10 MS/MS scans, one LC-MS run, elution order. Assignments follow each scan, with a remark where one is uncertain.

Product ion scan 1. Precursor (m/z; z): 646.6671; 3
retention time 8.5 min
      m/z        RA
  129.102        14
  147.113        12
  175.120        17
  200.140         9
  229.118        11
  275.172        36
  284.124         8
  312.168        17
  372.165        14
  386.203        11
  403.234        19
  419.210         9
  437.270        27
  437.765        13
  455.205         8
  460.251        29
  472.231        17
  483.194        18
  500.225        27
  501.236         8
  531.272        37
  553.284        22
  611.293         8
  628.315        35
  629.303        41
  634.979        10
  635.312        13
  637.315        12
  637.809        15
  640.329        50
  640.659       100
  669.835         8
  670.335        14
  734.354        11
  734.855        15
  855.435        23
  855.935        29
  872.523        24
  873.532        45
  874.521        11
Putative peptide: QVNKESIHRHDAFAER picked at isotope +1 (prob. 60%)
Precursor neutral mass: 1936.979 Da (M+1 peak)
Explained peaks: 640.659: p-17(3+), 640.329: p-18(3+), 855.935: y14(2+) iso1, 855.435: y14(2+), 175.120: y1, 734.855: y12(2+) iso1, 670.335: y11(2+) iso1, 734.354: y12(2+), 200.140: a2, 669.835: y11(2+)

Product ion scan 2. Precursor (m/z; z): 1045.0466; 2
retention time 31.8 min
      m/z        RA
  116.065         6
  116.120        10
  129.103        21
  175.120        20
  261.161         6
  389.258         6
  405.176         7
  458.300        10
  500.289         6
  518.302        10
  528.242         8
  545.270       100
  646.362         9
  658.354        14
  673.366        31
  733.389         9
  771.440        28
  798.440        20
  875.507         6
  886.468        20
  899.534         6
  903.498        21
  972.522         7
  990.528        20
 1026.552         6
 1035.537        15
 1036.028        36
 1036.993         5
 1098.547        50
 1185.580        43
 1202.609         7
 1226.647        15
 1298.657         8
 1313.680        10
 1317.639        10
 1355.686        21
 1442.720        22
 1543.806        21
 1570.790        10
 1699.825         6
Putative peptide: KLFEQSGLSPDDLLPGTDR picked at isotope +1 (prob. 99%)
Mods: none; Explained intensity: 80%; Precursor neutral mass: 2088.079 Da (M+1 peak); Residues the ladder does not order: K1-F3, P10-D11, P15-D18
Explained peaks: 545.270: y5, 1098.547: y10, 1185.580: y11, 1036.028: p-17(2+), 771.440: y7, 1442.720: y14, 903.498: b8, 1355.686: y13, 1543.806: b14, 990.528: b9, 175.120: y1, 886.468: y8, 1035.537: p-18(2+), 658.354: y6, 1570.790: y15, 518.302: b4, 1317.639: b12, 646.362: b5, 733.389: b6, 528.242: y5-17, 1298.657: y12, 1202.609: b11, 972.522: b9-18, 405.176: FEQ internal, 1699.825: y16, 389.258: b3, 875.507: a8, 261.161: LF internal, 500.289: b4-18

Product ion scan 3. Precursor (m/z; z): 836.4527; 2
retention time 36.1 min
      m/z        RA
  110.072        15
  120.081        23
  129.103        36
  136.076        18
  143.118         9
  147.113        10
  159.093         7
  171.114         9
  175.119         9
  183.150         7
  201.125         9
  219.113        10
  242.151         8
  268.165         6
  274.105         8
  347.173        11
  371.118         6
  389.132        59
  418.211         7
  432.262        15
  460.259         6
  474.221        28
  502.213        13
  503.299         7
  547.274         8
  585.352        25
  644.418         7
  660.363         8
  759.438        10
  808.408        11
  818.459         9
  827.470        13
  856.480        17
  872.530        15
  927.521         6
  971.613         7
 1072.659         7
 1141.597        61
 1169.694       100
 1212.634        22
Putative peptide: SGEDIPTVLDVLREK picked at isotope +1 (prob. 99%)
Mods: none; Explained intensity: 52%; Precursor neutral mass: 1670.891 Da (M+1 peak); Residues the ladder does not order: S1-E3, P6-V8, V11-L12, R13-E14
Explained peaks: 1169.694: y10, 389.132: b4, 129.103: y1-18, 474.221: a5, 585.352: y10(2+), 432.262: y3, 872.530: y7, 502.213: b5, 147.113: y1, 759.438: y6, 201.125: TV internal, 274.105: b3, 644.418: y5, 371.118: b4-18

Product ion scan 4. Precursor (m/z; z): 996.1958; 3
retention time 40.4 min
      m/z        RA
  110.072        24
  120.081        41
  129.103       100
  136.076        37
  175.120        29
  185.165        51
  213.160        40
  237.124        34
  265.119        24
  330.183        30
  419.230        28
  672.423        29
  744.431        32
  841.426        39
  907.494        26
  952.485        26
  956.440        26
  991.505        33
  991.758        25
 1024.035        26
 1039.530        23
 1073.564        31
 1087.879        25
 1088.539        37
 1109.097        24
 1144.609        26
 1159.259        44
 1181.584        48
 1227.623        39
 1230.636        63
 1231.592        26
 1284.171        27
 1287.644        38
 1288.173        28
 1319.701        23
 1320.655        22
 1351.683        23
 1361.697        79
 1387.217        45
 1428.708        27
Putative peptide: FSIALYDVSSSNLKVPDIEYPNSVSIK picked at isotope +1 (prob. 60%)
Precursor neutral mass: 2985.566 Da (M+1 peak)
Explained peaks: 129.103: y1-18, 1361.697: y12, 120.081: imm. F, 1227.623: y22(2+), 136.076: imm. Y, 744.431: y7, 330.183: b3-18, 419.230: b4, 1284.171: y23(2+), 907.494: y8, 1319.701: y24(2+)

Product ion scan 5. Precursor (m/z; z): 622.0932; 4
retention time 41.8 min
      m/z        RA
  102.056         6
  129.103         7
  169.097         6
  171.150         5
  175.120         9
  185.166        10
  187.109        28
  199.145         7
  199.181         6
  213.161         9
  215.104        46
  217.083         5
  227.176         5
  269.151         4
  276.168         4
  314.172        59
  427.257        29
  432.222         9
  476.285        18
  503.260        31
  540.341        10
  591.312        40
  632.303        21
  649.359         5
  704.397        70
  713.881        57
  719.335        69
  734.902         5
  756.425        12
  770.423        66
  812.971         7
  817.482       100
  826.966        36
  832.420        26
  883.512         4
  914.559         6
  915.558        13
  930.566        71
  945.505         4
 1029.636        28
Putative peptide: APLKYDGLRPWEILLSEAQER picked at isotope +1 (prob. 99%)
Mods: none; Explained intensity: 37%; Precursor neutral mass: 2484.344 Da (M+1 peak); Residues the ladder does not order: A1-P2, L3-W11, Q19-E20
Explained peaks: 719.335: y6, 770.423: b13(2+), 713.881: b12(2+), 826.966: b14(2+), 503.260: y4, 832.420: y7, 632.303: y5, 432.222: y3, 175.120: y1, 169.097: b2, 102.056: imm. E, 649.359: b11(2+), 883.512: b15(2+), 945.505: y8

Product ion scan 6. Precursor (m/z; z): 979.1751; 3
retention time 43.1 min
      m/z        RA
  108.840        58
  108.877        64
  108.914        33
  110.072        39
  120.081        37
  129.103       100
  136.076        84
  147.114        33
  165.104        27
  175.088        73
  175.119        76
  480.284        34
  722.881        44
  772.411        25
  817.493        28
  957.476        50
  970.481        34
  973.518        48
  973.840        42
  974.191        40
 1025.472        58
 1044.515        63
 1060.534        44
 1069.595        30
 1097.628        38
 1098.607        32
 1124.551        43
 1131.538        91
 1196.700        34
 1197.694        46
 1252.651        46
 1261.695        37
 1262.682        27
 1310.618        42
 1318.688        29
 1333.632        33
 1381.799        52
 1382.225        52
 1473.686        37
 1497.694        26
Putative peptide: KILTALVNDEVLEYW[Oxidation]SSGSTTMYGLK picked at isotope +1 (prob. 80%)
Precursor neutral mass: 2934.503 Da (M+1 peak)
Explained peaks: 129.103: y1-18, 1131.538: y11, 136.076: imm. Y, 1044.515: y10, 957.476: y9, 1197.694: b11 iso1, 1097.628: b10, 480.284: y4, 1196.700: b11, 1333.632: y12, 147.114: y1

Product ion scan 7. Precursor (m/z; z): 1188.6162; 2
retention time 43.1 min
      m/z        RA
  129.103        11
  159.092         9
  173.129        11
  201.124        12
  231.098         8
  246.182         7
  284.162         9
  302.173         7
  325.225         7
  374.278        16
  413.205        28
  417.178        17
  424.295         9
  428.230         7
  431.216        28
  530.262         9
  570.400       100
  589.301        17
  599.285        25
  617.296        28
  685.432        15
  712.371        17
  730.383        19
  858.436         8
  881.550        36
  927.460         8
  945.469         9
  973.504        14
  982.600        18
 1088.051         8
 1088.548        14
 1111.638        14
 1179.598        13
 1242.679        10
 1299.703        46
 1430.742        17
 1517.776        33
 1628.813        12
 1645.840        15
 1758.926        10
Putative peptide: SITEWLQSMGMETPVDPVKVK picked at isotope +1 (prob. 99%)
Mods: none; Explained intensity: 98%; Precursor neutral mass: 2375.218 Da (M+1 peak); Residues the ladder does not order: S1-I2, P14-V15, P17-V18, V20-K21
Explained peaks: 570.400: y5, 1299.703: y12, 881.550: y8, 1517.776: y14, 617.296: b5, 413.205: b4-18, 431.216: b4, 599.285: b5-18, 730.383: b6, 982.600: y9, 1430.742: y13, 417.178: TEW internal, 712.371: b6-18, 589.301: a5, 374.278: y3, 1645.840: y15, 685.432: y6, 1111.638: y10, 1088.548: y19(2+) iso1, 1179.598: p-17(2+), 201.124: b2, 1628.813: y15-17, 129.103: y1-18, 173.129: a2, 1758.926: y16, 1242.679: y11, 945.469: b8, 424.295: PVKV internal, 159.092: imm. W, 530.262: ITEW internal, 284.162: b3-18, 1088.051: y19(2+), 927.460: b8-18, 231.098: TE internal, 858.436: b7, 428.230: WLQ internal, 302.173: b3, 246.182: y2, 325.225: PVK internal

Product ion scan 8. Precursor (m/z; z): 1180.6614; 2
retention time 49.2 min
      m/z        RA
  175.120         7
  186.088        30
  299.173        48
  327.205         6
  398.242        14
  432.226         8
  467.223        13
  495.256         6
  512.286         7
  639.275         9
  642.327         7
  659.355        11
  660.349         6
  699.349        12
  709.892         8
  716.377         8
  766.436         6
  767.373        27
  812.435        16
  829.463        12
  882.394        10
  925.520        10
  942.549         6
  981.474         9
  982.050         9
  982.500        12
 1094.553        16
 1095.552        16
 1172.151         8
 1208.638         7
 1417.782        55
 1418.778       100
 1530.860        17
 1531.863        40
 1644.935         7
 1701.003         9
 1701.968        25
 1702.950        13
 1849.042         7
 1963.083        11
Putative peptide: ANLVNFGILPLILVDKGDYER picked at isotope +1 (prob. 99%)
Mods: none; Explained intensity: 80%; Precursor neutral mass: 2359.308 Da (M+1 peak); Residues the ladder does not order: A1-N2, P10-I12, G17-D18, Y19-E20
Explained peaks: 1418.778: y12 iso1, 1417.782: y12, 299.173: b3, 1531.863: y13 iso1, 186.088: b2, 767.373: y6, 1530.860: y13, 1095.552: y9 iso1, 1094.553: y9, 812.435: b8-17, 398.242: b4, 467.223: y3, 699.349: b7-17, 829.463: b8, 659.355: b6, 925.520: b9-17, 882.394: y7, 639.275: y5, 981.474: y8, 432.226: NFGI internal, 716.377: b7, 642.327: b6-17, 175.120: y1, 512.286: b5, 942.549: b9, 495.256: b5-17, 327.205: NLV internal

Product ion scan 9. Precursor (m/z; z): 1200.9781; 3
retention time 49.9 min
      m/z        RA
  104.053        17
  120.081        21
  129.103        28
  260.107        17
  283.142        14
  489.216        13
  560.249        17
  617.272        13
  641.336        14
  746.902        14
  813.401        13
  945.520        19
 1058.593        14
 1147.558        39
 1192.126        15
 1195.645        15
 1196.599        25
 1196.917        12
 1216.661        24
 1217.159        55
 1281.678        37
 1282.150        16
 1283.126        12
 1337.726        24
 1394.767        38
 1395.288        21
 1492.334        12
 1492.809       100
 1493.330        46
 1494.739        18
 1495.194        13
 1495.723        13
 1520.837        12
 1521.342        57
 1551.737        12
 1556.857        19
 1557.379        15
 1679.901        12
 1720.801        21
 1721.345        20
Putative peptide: AAMQSAGPVLLEPIMAVEISVPEAHLGASIGQLGSR picked at isotope +1 (prob. 90%)
Mods: none; Explained intensity: 48%; Precursor neutral mass: 3599.912 Da (M+1 peak); Residues the ladder does not order: A1-S5, P8-V9, L11-E12, P13-V17, E18-V21, P22-A24, G27-R36
Explained peaks: 1492.809: y15, 1521.342: y30(2+) iso1, 1217.159: y24(2+) iso1, 1216.661: y24(2+), 1337.726: y26(2+), 945.520: y10, 560.249: b6, 104.053: imm. M, 1195.645: y12, 746.902: y15(2+), 1058.593: y11, 641.336: PIMAVE internal, 813.401: b9, 617.272: b7, 489.216: b5, 1679.901: b17, 1520.837: y30(2+), 1492.334: y29(2+)

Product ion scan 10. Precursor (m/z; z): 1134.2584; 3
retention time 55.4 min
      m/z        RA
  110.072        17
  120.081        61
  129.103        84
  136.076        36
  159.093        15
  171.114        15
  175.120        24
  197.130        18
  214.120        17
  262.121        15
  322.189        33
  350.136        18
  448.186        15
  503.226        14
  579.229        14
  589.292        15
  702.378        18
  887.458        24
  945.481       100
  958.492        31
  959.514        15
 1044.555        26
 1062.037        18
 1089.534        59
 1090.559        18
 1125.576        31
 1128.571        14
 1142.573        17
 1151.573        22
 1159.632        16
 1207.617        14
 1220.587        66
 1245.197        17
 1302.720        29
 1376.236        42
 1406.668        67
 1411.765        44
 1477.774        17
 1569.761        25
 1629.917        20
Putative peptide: ADFNMAFNGLASTLGMKPVLLYVPIGGPSDFR picked at isotope +2 (prob. 70%); ADFNMAFN[Deamidated]GLASTLGMKPVLLYVPIGGPSDFR picked at isotope +1 (prob. 20%)
The 1 Da shift has two readings: isotope or deamidation.
Precursor neutral mass: 3399.753 Da (M+2 peak)
Explained peaks (first sequence): 945.481: y9, 120.081: imm. F, 136.076: imm. Y, 322.189: y2, 1044.555: y10, 175.120: y1, 1629.917: y15, 350.136: SDF internal, 1159.632: y22(2+), 448.186: b4, 579.229: b5, 1207.617: y11

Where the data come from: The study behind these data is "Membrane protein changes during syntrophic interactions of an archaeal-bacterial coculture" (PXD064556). Organisms in this study: Nitratidesulfovibrio vulgaris str. Hildenborough and Methanococcus maripaludis S2. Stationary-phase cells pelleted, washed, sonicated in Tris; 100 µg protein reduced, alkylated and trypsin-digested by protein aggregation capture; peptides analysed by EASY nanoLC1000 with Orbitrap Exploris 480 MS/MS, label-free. The protease used was trypsin. Spectra were acquired by HCD fragmentation; the instrument was Orbitrap Exploris 480.